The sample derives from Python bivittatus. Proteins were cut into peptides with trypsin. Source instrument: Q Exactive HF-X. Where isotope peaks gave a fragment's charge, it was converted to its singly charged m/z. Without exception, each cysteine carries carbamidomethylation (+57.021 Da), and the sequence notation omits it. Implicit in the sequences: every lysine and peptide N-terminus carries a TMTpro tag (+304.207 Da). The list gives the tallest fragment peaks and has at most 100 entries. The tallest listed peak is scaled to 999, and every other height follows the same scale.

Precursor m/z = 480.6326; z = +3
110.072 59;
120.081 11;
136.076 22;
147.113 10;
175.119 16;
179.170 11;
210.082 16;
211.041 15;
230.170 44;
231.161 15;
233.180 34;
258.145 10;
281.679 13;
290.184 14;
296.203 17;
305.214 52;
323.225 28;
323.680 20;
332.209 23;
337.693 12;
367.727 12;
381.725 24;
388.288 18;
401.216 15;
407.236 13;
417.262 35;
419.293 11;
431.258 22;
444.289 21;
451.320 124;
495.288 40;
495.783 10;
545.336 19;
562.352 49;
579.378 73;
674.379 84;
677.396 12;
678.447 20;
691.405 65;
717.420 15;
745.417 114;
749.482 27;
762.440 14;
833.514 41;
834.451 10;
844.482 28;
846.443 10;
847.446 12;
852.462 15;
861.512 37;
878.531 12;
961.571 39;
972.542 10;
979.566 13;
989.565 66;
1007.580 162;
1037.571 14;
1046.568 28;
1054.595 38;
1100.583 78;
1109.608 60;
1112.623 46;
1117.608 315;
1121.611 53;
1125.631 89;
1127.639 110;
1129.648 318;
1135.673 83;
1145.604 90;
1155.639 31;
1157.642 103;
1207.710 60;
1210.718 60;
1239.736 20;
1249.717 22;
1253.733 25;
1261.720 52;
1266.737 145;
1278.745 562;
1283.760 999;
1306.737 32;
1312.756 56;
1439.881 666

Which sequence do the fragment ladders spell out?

The precursor, m/z 480.6326 with charge state 3+, has neutral mass 1438.876 Da.

y ladder, read from the C-terminal end, beginning with water plus a proton (19.018):
y1 451.320: +432.302 = K(+304.21)
y2 579.378: +128.058 = Q
y3 678.447: +99.069 = V
y4 749.482: +71.035 = A
y5 878.531: +129.049 = E
y6 979.566: +101.035 = T
The whole peptide (MH+) lies 460.32 above the last y ion, matching R with the terminal +304.21

We read the b series from the N-terminus, starting from a proton (1.007):
b(n) 691.405: +690.398 = unidentified residues
b(n) 762.440: +71.035 = A
b(n) 861.512: +99.072 = V
b(n) 989.565: +128.053 = Q
The last b ion falls 432.31 short of MH+ minus water, which corresponds to K(+304.21)

The matching sequence is RTEAVQK, which has a calculated mass of 1438.875 Da.

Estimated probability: 99%
Assigned peaks:
mz,ion
231.161,b1++
305.214,whole tag
337.693,b3-NH3++
381.725,b4++
431.258,b5++
451.320,y1
495.288,b6++
495.783,b6++ M+1
545.336,b2-NH3
579.378,y2
674.379,b3-NH3
678.447,y3
691.405,b3
745.417,b4-NH3
749.482,y4
762.440,b4
833.514,a5
844.482,b5-NH3
861.512,b5
878.531,y5
961.571,y6-H2O
972.542,b6-NH3
979.566,y6
989.565,b6
1439.881,parent